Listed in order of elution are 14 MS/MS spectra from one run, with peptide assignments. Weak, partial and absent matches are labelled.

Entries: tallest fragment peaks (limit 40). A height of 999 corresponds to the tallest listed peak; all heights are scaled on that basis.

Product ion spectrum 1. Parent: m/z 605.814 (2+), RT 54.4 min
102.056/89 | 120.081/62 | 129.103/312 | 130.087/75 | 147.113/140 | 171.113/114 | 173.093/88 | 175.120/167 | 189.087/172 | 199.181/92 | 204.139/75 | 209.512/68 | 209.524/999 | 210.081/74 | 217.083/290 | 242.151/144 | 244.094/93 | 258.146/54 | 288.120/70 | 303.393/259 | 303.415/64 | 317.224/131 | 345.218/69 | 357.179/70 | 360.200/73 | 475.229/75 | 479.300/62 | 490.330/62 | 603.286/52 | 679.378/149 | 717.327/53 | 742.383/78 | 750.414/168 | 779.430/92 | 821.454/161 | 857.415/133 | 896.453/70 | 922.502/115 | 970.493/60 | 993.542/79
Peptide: SEATAAAEFKGK with an M+1 precursor (very high, 99%)
Chemical formula: C52H84N14O19
Observed mass: 1209.613 Da (M+1 peak)
Fragment ions:
102.056/89 Imm-E | 120.081/62 Imm-F | 129.103/312 y1-H2O | 130.087/75 y1-NH3 | 147.113/140 y1 | 171.113/114 unknown | 173.093/88 unknown | 175.120/167 unknown | 189.087/172 a2 | 199.181/92 unknown | 204.139/75 unknown | 209.512/68 unknown | 209.524/999 unknown | 210.081/74 unknown | 217.083/290 b2 | 242.151/144 unknown | 244.094/93 unknown | 258.146/54 unknown | 288.120/70 b3 | 303.393/259 unknown | 303.415/64 unknown | 317.224/131 unknown | 345.218/69 unknown | 357.179/70 unknown | 360.200/73 unknown | 475.229/75 unknown | 479.300/62 y4 | 490.330/62 unknown | 603.286/52 unknown | 679.378/149 y6 | 717.327/53 unknown | 742.383/78 unknown | 750.414/168 y7 | 779.430/92 unknown | 821.454/161 y8 | 857.415/133 unknown | 896.453/70 unknown | 922.502/115 y9 | 970.493/60 unknown | 993.542/79 y10

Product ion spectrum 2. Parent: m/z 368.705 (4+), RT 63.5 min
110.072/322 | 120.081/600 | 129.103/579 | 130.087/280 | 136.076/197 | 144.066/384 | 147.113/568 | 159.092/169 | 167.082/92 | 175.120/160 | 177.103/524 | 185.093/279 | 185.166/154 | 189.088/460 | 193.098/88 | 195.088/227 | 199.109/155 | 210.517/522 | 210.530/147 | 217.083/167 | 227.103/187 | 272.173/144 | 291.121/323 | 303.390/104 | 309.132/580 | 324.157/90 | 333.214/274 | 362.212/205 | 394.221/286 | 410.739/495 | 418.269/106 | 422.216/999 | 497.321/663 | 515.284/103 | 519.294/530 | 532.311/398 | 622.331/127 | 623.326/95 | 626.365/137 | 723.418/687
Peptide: HGNLIDPPEPKPR with an M+2 precursor (very high, 99%)
Chemical formula: C65H104N20O19
From protein: Mitochondrial transcription factor A, isoform B (TFAM, Q86BR8)
Observed mass: 1470.791 Da (M+2 peak)
Fragment ions:
110.072/322 Imm-H | 120.081/600 unknown | 129.103/579 unknown | 130.087/280 unknown | 136.076/197 unknown | 144.066/384 unknown | 147.113/568 unknown | 159.092/169 unknown | 167.082/92 unknown | 175.120/160 y1 | 177.103/524 unknown | 185.093/279 unknown | 185.166/154 unknown | 189.088/460 unknown | 193.098/88 unknown | 195.088/227 b2 | 199.109/155 unknown | 210.517/522 unknown | 210.530/147 unknown | 217.083/167 unknown | 227.103/187 unknown | 272.173/144 y2 | 291.121/323 b3-H2O | 303.390/104 unknown | 309.132/580 b3 | 324.157/90 int(PPE) | 333.214/274 unknown | 362.212/205 y6++ | 394.221/286 a4 | 410.739/495 y7++ | 418.269/106 unknown | 422.216/999 b4 | 497.321/663 y4 | 515.284/103 unknown | 519.294/530 unknown | 532.311/398 unknown | 622.331/127 unknown | 623.326/95 unknown | 626.365/137 y5 | 723.418/687 y6

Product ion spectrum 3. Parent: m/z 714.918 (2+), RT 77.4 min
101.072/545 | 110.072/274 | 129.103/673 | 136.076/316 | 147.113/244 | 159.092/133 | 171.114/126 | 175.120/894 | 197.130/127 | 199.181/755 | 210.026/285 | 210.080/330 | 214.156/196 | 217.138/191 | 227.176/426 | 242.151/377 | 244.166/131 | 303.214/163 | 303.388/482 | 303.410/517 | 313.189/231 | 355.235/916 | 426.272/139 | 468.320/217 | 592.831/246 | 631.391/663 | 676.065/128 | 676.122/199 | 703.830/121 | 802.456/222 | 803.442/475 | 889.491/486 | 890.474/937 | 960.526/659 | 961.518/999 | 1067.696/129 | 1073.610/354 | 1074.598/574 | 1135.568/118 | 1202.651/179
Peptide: LIQLASGN(deam)TNLKR (high, 95%)
Chemical formula: C61H109N19O20
Observed mass: 1427.821 Da
Fragment ions:
101.072/545 Imm-Q | 110.072/274 unknown | 129.103/673 unknown | 136.076/316 unknown | 147.113/244 unknown | 159.092/133 unknown | 171.114/126 unknown | 175.120/894 y1 | 197.130/127 unknown | 199.181/755 a2 | 210.026/285 unknown | 210.080/330 unknown | 214.156/196 int(IQ-CO) | 217.138/191 unknown | 227.176/426 b2 | 242.151/377 int(IQ) | 244.166/131 unknown | 303.214/163 y2 | 303.388/482 unknown | 303.410/517 unknown | 313.189/231 int(QLA) | 355.235/916 b3 | 426.272/139 int(IQLA) | 468.320/217 b4 | 592.831/246 unknown | 631.391/663 y5 | 676.065/128 unknown | 676.122/199 unknown | 703.830/121 unknown | 802.456/222 unknown | 803.442/475 y7 | 889.491/486 unknown | 890.474/937 y8 | 960.526/659 unknown | 961.518/999 y9 | 1067.696/129 unknown | 1073.610/354 unknown | 1074.598/574 y10 | 1135.568/118 unknown | 1202.651/179 y11

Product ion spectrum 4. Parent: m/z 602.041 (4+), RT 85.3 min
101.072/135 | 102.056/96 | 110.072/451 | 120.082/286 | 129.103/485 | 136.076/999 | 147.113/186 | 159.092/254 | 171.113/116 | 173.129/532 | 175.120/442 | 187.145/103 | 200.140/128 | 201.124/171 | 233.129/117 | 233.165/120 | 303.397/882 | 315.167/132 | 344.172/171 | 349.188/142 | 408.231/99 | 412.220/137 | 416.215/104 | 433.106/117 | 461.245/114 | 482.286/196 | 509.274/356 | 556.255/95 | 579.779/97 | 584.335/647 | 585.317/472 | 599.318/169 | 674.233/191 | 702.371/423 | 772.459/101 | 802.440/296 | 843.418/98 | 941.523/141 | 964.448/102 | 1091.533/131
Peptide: YPSGWQPQKEDGSELGYHVAR with an M+1 precursor (high, 90%)
Chemical formula: C107H154N30O34
From protein: Large ribosomal subunit protein mL49 (mRpL49, Q9VYI3)
Observed mass: 2404.135 Da (M+1 peak)
Fragment ions:
101.072/135 Imm-Q | 102.056/96 Imm-E | 110.072/451 Imm-H | 120.082/286 unknown | 129.103/485 unknown | 136.076/999 Imm-Y | 147.113/186 unknown | 159.092/254 Imm-W | 171.113/116 unknown | 173.129/532 unknown | 175.120/442 y1 | 187.145/103 unknown | 200.140/128 unknown | 201.124/171 unknown | 233.129/117 a2 | 233.165/120 unknown | 303.397/882 unknown | 315.167/132 unknown | 344.172/171 unknown | 349.188/142 unknown | 408.231/99 y7++ | 412.220/137 unknown | 416.215/104 unknown | 433.106/117 unknown | 461.245/114 unknown | 482.286/196 y4 | 509.274/356 unknown | 556.255/95 int(PSGWQ) | 579.779/97 unknown | 584.335/647 unknown | 585.317/472 unknown | 599.318/169 unknown | 674.233/191 unknown | 702.371/423 y6 | 772.459/101 unknown | 802.440/296 unknown | 843.418/98 y15++ | 941.523/141 unknown | 964.448/102 unknown | 1091.533/131 unknown

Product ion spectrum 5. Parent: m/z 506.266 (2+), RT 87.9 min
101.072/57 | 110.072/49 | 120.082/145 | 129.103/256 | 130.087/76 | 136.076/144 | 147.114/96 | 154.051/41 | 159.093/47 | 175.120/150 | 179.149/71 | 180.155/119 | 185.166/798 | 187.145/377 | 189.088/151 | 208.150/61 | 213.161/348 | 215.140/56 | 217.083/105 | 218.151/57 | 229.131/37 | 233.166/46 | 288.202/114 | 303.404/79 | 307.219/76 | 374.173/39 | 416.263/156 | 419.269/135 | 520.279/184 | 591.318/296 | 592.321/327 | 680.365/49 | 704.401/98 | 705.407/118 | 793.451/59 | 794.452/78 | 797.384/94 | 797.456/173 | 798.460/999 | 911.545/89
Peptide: TINYPFEK (low, 50%)
Observed mass: 1010.517 Da
Fragment ions:
101.072/57 unknown | 110.072/49 unknown | 120.082/145 Imm-F | 129.103/256 y1-H2O | 130.087/76 y1-NH3 | 136.076/144 Imm-Y | 147.114/96 y1 | 154.051/41 unknown | 159.093/47 unknown | 175.120/150 unknown | 179.149/71 unknown | 180.155/119 unknown | 185.166/798 unknown | 187.145/377 a2 | 189.088/151 unknown | 208.150/61 unknown | 213.161/348 unknown | 215.140/56 b2 | 217.083/105 unknown | 218.151/57 unknown | 229.131/37 unknown | 233.166/46 unknown | 288.202/114 unknown | 303.404/79 unknown | 307.219/76 unknown | 374.173/39 unknown | 416.263/156 unknown | 419.269/135 unknown | 520.279/184 y4 | 591.318/296 unknown | 592.321/327 unknown | 680.365/49 unknown | 704.401/98 unknown | 705.407/118 unknown | 793.451/59 unknown | 794.452/78 unknown | 797.384/94 y6 | 797.456/173 unknown | 798.460/999 unknown | 911.545/89 unknown

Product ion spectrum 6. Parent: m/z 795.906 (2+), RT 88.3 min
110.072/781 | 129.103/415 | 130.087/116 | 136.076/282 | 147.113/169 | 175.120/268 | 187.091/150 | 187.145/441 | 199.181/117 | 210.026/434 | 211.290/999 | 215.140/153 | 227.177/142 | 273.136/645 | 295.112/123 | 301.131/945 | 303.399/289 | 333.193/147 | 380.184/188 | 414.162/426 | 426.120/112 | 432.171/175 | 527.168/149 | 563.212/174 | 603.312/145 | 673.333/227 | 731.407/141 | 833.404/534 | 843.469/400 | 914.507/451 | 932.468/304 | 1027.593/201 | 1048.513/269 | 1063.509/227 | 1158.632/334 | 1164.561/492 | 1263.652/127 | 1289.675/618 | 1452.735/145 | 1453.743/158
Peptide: HYMMIAPTIQQTR with an M+1 precursor (very high, 99%)
Chemical formula: C69H112N20O19S2
From protein: FI22513p1 (Pdpr, Q9W4K8)
Observed mass: 1589.797 Da (M+1 peak)
Fragment ions:
110.072/781 Imm-H | 129.103/415 unknown | 130.087/116 unknown | 136.076/282 Imm-Y | 147.113/169 unknown | 175.120/268 y1 | 187.091/150 unknown | 187.145/441 int(TI-CO) | 199.181/117 unknown | 210.026/434 unknown | 211.290/999 unknown | 215.140/153 int(TI) | 227.177/142 unknown | 273.136/645 a2 | 295.112/123 int(YM) | 301.131/945 b2 | 303.399/289 unknown | 333.193/147 unknown | 380.184/188 unknown | 414.162/426 b3-H2O | 426.120/112 unknown | 432.171/175 b3 | 527.168/149 unknown | 563.212/174 b4 | 603.312/145 unknown | 673.333/227 unknown | 731.407/141 unknown | 833.404/534 unknown | 843.469/400 y7 | 914.507/451 y8 | 932.468/304 unknown | 1027.593/201 y9 | 1048.513/269 unknown | 1063.509/227 unknown | 1158.632/334 y10 | 1164.561/492 unknown | 1263.652/127 unknown | 1289.675/618 y11 | 1452.735/145 y12 | 1453.743/158 y12 isotope

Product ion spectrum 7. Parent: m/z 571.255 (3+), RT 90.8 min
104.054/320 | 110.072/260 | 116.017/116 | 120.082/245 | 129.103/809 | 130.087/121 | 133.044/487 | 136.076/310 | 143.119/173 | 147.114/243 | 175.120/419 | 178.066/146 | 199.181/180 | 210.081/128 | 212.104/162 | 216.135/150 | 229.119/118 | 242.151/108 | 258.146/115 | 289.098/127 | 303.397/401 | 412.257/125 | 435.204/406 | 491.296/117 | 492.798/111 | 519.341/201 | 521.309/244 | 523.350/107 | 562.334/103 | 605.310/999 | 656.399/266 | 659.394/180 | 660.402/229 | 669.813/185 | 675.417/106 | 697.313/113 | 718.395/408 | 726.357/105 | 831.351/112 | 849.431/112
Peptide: LDANGAC(cam)C(cam)MIGIC(cam)QK with an M+1 precursor (moderate, 70%); else LDAN(deam)GAC(cam)C(cam)MIGIC(cam)QK (very low, 15%)
A deamidated peptide is hard to tell from a heavier isotope of the unmodified one.
From protein: BcDNA.GH08312 (Sap-r, Q9Y125)
Observed mass: 1710.743 Da (M+1 peak)
Fragment ions for the leading candidate:
104.054/320 Imm-M | 110.072/260 unknown | 116.017/116 unknown | 120.082/245 unknown | 129.103/809 y1-H2O | 130.087/121 y1-NH3 | 133.044/487 Imm-C(cam) | 136.076/310 unknown | 143.119/173 unknown | 147.114/243 y1 | 175.120/419 unknown | 178.066/146 unknown | 199.181/180 unknown | 210.081/128 unknown | 212.104/162 unknown | 216.135/150 unknown | 229.119/118 b2 | 242.151/108 unknown | 258.146/115 y2-NH3 | 289.098/127 int(GAC(cam)) | 303.397/401 unknown | 412.257/125 unknown | 435.204/406 y3 | 491.296/117 unknown | 492.798/111 unknown | 519.341/201 unknown | 521.309/244 unknown | 523.350/107 unknown | 562.334/103 unknown | 605.310/999 y5 | 656.399/266 unknown | 659.394/180 unknown | 660.402/229 unknown | 669.813/185 unknown | 675.417/106 unknown | 697.313/113 unknown | 718.395/408 y6 | 726.357/105 unknown | 831.351/112 unknown | 849.431/112 y7

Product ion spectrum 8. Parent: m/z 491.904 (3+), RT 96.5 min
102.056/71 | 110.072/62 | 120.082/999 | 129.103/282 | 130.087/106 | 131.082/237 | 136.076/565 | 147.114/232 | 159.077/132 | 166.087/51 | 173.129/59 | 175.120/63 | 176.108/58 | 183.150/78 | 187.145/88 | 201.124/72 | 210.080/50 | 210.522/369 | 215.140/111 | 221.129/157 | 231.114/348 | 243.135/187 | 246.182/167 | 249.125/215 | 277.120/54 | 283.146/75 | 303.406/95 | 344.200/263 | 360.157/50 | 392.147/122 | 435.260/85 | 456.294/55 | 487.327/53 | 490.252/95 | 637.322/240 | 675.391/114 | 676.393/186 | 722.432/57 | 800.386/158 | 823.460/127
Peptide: ASNTAEVYFEDVK with an M+1 precursor (very high, 98%)
Chemical formula: C65H97N15O24
Observed mass: 1472.690 Da (M+1 peak)
Fragment ions:
102.056/71 Imm-E | 110.072/62 unknown | 120.082/999 Imm-F | 129.103/282 y1-H2O | 130.087/106 y1-NH3 | 131.082/237 a2 | 136.076/565 Imm-Y | 147.114/232 y1 | 159.077/132 b2 | 166.087/51 unknown | 173.129/59 unknown | 175.120/63 unknown | 176.108/58 unknown | 183.150/78 unknown | 187.145/88 unknown | 201.124/72 unknown | 210.080/50 unknown | 210.522/369 unknown | 215.140/111 unknown | 221.129/157 unknown | 231.114/348 unknown | 243.135/187 unknown | 246.182/167 y2 | 249.125/215 int(FE-CO) | 277.120/54 int(FE) | 283.146/75 unknown | 303.406/95 unknown | 344.200/263 unknown | 360.157/50 unknown | 392.147/122 int(FED) | 435.260/85 unknown | 456.294/55 unknown | 487.327/53 unknown | 490.252/95 y4 | 637.322/240 y5 | 675.391/114 unknown | 676.393/186 unknown | 722.432/57 unknown | 800.386/158 y6 | 823.460/127 unknown

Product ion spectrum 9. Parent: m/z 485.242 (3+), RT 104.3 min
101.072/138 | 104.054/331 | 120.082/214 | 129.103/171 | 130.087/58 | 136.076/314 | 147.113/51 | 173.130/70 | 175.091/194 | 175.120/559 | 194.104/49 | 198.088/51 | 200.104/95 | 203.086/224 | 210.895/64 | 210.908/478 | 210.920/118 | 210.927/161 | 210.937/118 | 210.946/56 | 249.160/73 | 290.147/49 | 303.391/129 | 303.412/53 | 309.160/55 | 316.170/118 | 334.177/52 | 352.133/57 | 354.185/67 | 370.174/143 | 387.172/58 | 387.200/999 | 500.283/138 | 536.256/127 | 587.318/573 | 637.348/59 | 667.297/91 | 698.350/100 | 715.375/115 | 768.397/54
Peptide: MALYGMAQSIPDR with an M+1 precursor (very high, 99%)
Chemical formula: C62H101N17O19S2
From protein: Sphingosine-1-phosphate lyase (Sply, Q9V7Y2)
Observed mass: 1452.704 Da (M+1 peak)
Fragment ions:
101.072/138 Imm-Q | 104.054/331 Imm-M | 120.082/214 unknown | 129.103/171 unknown | 130.087/58 unknown | 136.076/314 Imm-Y | 147.113/51 unknown | 173.130/70 unknown | 175.091/194 a2 | 175.120/559 y1 | 194.104/49 y3++ | 198.088/51 unknown | 200.104/95 int(AQ) | 203.086/224 b2 | 210.895/64 unknown | 210.908/478 unknown | 210.920/118 unknown | 210.927/161 unknown | 210.937/118 unknown | 210.946/56 unknown | 249.160/73 unknown | 290.147/49 y2 | 303.391/129 unknown | 303.412/53 unknown | 309.160/55 unknown | 316.170/118 b3 | 334.177/52 int(LYG) | 352.133/57 int(YGM) | 354.185/67 unknown | 370.174/143 y3-NH3 | 387.172/58 unknown | 387.200/999 y3 | 500.283/138 y4 | 536.256/127 b5 | 587.318/573 y5 | 637.348/59 unknown | 667.297/91 b6 | 698.350/100 y6-NH3 | 715.375/115 y6 | 768.397/54 y7-H2O

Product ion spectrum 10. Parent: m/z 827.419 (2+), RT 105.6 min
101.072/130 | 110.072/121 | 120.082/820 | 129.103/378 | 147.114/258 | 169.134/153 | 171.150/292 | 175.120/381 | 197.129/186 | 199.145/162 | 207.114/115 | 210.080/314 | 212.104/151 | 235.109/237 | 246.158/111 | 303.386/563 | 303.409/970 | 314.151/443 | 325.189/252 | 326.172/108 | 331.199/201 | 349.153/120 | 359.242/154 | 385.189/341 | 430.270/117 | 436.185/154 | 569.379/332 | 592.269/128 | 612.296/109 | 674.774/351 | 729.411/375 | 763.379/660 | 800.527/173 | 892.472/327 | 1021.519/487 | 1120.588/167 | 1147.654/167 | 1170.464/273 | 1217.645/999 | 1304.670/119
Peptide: FSNSPVEYC(cam)PIALR with an M+1 precursor (very high, 99%)
Chemical formula: C74H113N19O22S
Observed mass: 1652.823 Da (M+1 peak)
Fragment ions:
101.072/130 unknown | 110.072/121 unknown | 120.082/820 Imm-F | 129.103/378 unknown | 147.114/258 unknown | 169.134/153 int(PV-CO) | 171.150/292 unknown | 175.120/381 y1 | 197.129/186 int(PV) | 199.145/162 unknown | 207.114/115 a2 | 210.080/314 unknown | 212.104/151 unknown | 235.109/237 b2 | 246.158/111 unknown | 303.386/563 unknown | 303.409/970 unknown | 314.151/443 unknown | 325.189/252 unknown | 326.172/108 int(PVE) | 331.199/201 unknown | 349.153/120 b3 | 359.242/154 y3 | 385.189/341 unknown | 430.270/117 unknown | 436.185/154 b4 | 569.379/332 y5 | 592.269/128 unknown | 612.296/109 unknown | 674.774/351 unknown | 729.411/375 y6 | 763.379/660 unknown | 800.527/173 unknown | 892.472/327 y7 | 1021.519/487 y8 | 1120.588/167 y9 | 1147.654/167 unknown | 1170.464/273 unknown | 1217.645/999 y10 | 1304.670/119 y11

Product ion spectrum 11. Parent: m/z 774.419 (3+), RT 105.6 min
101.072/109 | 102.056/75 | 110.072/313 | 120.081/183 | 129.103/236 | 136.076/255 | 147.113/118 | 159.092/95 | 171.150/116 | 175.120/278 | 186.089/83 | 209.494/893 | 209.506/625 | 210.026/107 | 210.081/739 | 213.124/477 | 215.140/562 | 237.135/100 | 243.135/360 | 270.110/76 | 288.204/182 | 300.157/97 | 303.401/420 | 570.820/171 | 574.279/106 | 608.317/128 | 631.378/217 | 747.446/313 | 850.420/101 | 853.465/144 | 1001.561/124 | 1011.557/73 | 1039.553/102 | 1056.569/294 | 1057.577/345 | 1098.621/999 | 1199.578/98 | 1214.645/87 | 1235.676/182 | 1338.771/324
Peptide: LEGTNVTANALHPGVVDTEIIR with an M+2 precursor (moderate, 65%); else LEGTN(deam)VTANALHPGVVDTEIIR with an M+1 precursor (very low, 25%)
A deamidated peptide is hard to tell from a heavier isotope of the unmodified one.
From protein: NADP-retinol dehydrogenase (CG30491;CG30495, Q7JUS1)
Observed mass: 2320.235 Da (M+2 peak)
Fragment ions for the leading candidate:
101.072/109 unknown | 102.056/75 Imm-E | 110.072/313 Imm-H | 120.081/183 unknown | 129.103/236 unknown | 136.076/255 unknown | 147.113/118 unknown | 159.092/95 unknown | 171.150/116 unknown | 175.120/278 y1 | 186.089/83 unknown | 209.494/893 unknown | 209.506/625 unknown | 210.026/107 unknown | 210.081/739 unknown | 213.124/477 unknown | 215.140/562 a2 | 237.135/100 unknown | 243.135/360 b2 | 270.110/76 unknown | 288.204/182 y2 | 300.157/97 b3 | 303.401/420 unknown | 570.820/171 unknown | 574.279/106 unknown | 608.317/128 unknown | 631.378/217 y5 | 747.446/313 unknown | 850.420/101 unknown | 853.465/144 y16++ | 1001.561/124 y9 | 1011.557/73 unknown | 1039.553/102 unknown | 1056.569/294 unknown | 1057.577/345 unknown | 1098.621/999 y10 | 1199.578/98 unknown | 1214.645/87 unknown | 1235.676/182 y11 | 1338.771/324 unknown

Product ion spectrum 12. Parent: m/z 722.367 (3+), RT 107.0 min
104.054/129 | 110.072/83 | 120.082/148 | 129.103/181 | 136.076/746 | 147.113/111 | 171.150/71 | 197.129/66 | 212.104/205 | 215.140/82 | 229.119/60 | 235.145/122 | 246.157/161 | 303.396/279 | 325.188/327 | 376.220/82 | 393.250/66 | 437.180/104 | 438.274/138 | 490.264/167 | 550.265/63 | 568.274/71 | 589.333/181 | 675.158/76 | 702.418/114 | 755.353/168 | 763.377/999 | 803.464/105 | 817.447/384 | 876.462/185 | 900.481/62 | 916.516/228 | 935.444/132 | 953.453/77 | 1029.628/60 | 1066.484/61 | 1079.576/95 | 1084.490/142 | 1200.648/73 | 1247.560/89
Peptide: C(cam)SVIHGTPTMYVDLVNTQK with an M+2 precursor (very high, 99%)
Chemical formula: C93H151N25O30S2
From protein: Medium-chain acyl-CoA ligase ACSF2, mitochondrial (Acsf2, Q9VMR6)
Observed mass: 2164.079 Da (M+2 peak)
Fragment ions:
104.054/129 Imm-M | 110.072/83 Imm-H | 120.082/148 unknown | 129.103/181 y1-H2O | 136.076/746 Imm-Y | 147.113/111 y1 | 171.150/71 unknown | 197.129/66 unknown | 212.104/205 unknown | 215.140/82 unknown | 229.119/60 int(DL) | 235.145/122 unknown | 246.157/161 unknown | 303.396/279 unknown | 325.188/327 unknown | 376.220/82 y3 | 393.250/66 unknown | 437.180/104 unknown | 438.274/138 unknown | 490.264/167 y4 | 550.265/63 unknown | 568.274/71 unknown | 589.333/181 y5 | 675.158/76 unknown | 702.418/114 y6 | 755.353/168 b7 | 763.377/999 unknown | 803.464/105 unknown | 817.447/384 y7 | 876.462/185 unknown | 900.481/62 unknown | 916.516/228 y8 | 935.444/132 b9-H2O | 953.453/77 b9 | 1029.628/60 unknown | 1066.484/61 b10-H2O | 1079.576/95 y9 | 1084.490/142 b10 | 1200.648/73 unknown | 1247.560/89 b11

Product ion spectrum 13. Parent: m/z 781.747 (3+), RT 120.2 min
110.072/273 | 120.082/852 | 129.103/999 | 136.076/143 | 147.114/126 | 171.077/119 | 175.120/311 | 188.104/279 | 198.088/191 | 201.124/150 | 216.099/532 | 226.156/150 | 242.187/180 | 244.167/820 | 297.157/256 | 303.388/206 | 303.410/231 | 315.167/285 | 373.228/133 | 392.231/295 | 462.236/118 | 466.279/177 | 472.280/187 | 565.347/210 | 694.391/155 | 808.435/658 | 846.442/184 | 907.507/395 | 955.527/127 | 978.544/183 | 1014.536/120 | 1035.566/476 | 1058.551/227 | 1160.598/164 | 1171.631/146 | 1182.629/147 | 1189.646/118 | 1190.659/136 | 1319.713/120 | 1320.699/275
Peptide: NTVFLKDLNDFGAVNEVYKR with an M+1 precursor (very high, 99%)
Chemical formula: C106H164N28O32
From protein: RutC family protein UK114 (UK114, Q9V3W0)
Observed mass: 2342.219 Da (M+1 peak)
Fragment ions:
110.072/273 unknown | 120.082/852 Imm-F | 129.103/999 unknown | 136.076/143 Imm-Y | 147.114/126 unknown | 171.077/119 unknown | 175.120/311 y1 | 188.104/279 a2 | 198.088/191 b2-H2O | 201.124/150 int(TV) | 216.099/532 b2 | 226.156/150 unknown | 242.187/180 int(LK) | 244.167/820 unknown | 297.157/256 b3-H2O | 303.388/206 unknown | 303.410/231 unknown | 315.167/285 b3 | 373.228/133 unknown | 392.231/295 unknown | 462.236/118 b4 | 466.279/177 y3 | 472.280/187 unknown | 565.347/210 y4 | 694.391/155 y5 | 808.435/658 y6 | 846.442/184 unknown | 907.507/395 y7 | 955.527/127 unknown | 978.544/183 y8 | 1014.536/120 y17++ | 1035.566/476 y9 | 1058.551/227 unknown | 1160.598/164 b10 | 1171.631/146 unknown | 1182.629/147 y10 | 1189.646/118 unknown | 1190.659/136 unknown | 1319.713/120 unknown | 1320.699/275 unknown

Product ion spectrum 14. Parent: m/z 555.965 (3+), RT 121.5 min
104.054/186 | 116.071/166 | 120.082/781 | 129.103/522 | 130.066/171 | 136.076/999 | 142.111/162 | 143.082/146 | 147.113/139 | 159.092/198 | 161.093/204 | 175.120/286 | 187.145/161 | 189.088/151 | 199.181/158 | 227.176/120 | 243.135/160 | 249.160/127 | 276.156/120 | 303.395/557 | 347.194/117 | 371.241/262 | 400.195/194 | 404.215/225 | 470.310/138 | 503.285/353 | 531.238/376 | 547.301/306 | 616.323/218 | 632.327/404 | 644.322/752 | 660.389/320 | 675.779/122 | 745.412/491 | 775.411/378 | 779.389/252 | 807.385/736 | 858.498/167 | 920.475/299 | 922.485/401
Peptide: RNEMIYLLEVGAEK with an M+1 precursor (very high, 99%)
Chemical formula: C73H121N19O23S
From protein: Tryptophan--tRNA ligase, mitochondrial (TrpRS-m, Q9VVL8)
Observed mass: 1664.873 Da (M+1 peak)
Fragment ions:
104.054/186 Imm-M | 116.071/166 unknown | 120.082/781 unknown | 129.103/522 y1-H2O | 130.066/171 unknown | 136.076/999 Imm-Y | 142.111/162 unknown | 143.082/146 unknown | 147.113/139 y1 | 159.092/198 unknown | 161.093/204 unknown | 175.120/286 unknown | 187.145/161 unknown | 189.088/151 unknown | 199.181/158 int(LL-CO) | 227.176/120 int(LL) | 243.135/160 int(LE) | 249.160/127 unknown | 276.156/120 y2 | 303.395/557 unknown | 347.194/117 y3 | 371.241/262 unknown | 400.195/194 b3 | 404.215/225 y4 | 470.310/138 unknown | 503.285/353 y5 | 531.238/376 b4 | 547.301/306 unknown | 616.323/218 a5 | 632.327/404 y6 | 644.322/752 b5 | 660.389/320 unknown | 675.779/122 unknown | 745.412/491 y7 | 775.411/378 unknown | 779.389/252 a6 | 807.385/736 b6 | 858.498/167 y8 | 920.475/299 b7 | 922.485/401 unknown

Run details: The sample was prepared from Drosophila melanogaster. The enzyme used for digestion was trypsin. How were the ions fragmented? By HCD.